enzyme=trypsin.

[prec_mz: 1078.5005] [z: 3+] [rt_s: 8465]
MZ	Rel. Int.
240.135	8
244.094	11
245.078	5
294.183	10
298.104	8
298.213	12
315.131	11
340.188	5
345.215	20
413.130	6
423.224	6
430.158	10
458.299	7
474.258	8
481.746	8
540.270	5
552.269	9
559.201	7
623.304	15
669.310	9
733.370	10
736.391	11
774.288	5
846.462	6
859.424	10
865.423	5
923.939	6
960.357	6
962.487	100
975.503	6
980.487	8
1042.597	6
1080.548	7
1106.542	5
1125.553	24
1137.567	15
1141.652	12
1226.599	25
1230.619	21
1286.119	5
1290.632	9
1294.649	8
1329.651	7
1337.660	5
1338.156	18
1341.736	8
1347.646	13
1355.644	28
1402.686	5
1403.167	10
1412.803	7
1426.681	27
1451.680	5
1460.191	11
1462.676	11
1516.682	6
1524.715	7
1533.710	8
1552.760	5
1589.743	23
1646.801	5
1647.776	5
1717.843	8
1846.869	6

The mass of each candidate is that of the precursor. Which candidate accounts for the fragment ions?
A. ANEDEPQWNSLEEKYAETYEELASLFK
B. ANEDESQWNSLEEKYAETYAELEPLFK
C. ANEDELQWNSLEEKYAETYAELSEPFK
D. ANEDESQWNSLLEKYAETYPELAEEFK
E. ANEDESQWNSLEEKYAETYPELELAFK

It's D: ANEDESQWNSLLEKYAETYPELAEEFK. Match counts for b and y ions: 9 for A, 15 for B, 8 for C, 29 for D and 15 for E.

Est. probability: 0.99
Assigned peaks:
294.18: y(2)
423.22: y(3)
552.27: y(4)
623.30: y(5)
736.39: y(6)
962.49: y(8)
481.75: y(8)^2+
1125.55: y(9)
1226.60: y(10)
1355.64: y(11)
1426.68: y(12)
1589.74: y(13)
1717.84: y(14)
859.42: y(14)^2+
1846.87: y(15)
923.94: y(15)^2+
980.49: y(16)^2+
1080.55: y(18)^2+
1137.57: y(19)^2+
1230.62: y(20)^2+
1294.65: y(21)^2+
1338.16: y(22)^2+
1402.69: y(23)^2+
1460.19: y(24)^2+
1524.72: y(25)^2+
315.13: b(3)
430.16: b(4)
559.20: b(5)
774.29: b(7)
1286.12: y(21)-17^2+
1329.65: y(22)-17^2+
1451.68: y(24)-17^2+
298.10: b(3)-17
413.13: b(4)-17
244.09: int NE
245.08: int ED
340.19: int PEL
540.27: int PELAE
669.31: int PELAEE
Likely co-fragmented peptide: AIILPNNKNILMASEQAASIVDAEAVVIPTK/3 at m/z 1078.60, with b(3) 298.21, y(3) 345.22, y(4) 458.30, y(11) 1141.65, y(14) 1412.80